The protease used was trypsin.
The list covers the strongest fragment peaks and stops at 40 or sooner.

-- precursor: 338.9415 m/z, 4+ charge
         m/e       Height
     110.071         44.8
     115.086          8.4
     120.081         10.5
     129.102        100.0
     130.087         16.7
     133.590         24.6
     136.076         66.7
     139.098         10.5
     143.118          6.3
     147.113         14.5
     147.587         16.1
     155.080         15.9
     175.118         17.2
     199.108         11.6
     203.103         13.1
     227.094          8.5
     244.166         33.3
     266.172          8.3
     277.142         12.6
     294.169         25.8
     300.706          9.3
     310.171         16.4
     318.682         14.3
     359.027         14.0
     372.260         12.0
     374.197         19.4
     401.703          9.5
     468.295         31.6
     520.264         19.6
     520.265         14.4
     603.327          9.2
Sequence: RHPEVQAYKPK
Posterior probability: 99%
Other candidates: none
PTMs: none | Monoisotopic mass: 1351.7361 Da | Mass error: +0.6 ppm | Matched intensity: 64% | Bond coverage: 7 of 10 | Observed mass: 1351.737 Da | Order taken from the database: R1-H2, P3-E4, A7-Y8
Labelled peaks: 110.071 [imm(H)] | 129.102 [y1-H2O] | 130.087 [y1-NH3] | 136.076 [imm(Y)] | 147.113 [y1] | 147.587 [b2++] | 244.166 [y2] | 266.172 [a2] | 277.142 [b2-NH3] | 294.169 [b2] | 310.171 [b5++] | 372.260 [y3] | 374.197 [b6++] | 520.264 [b4]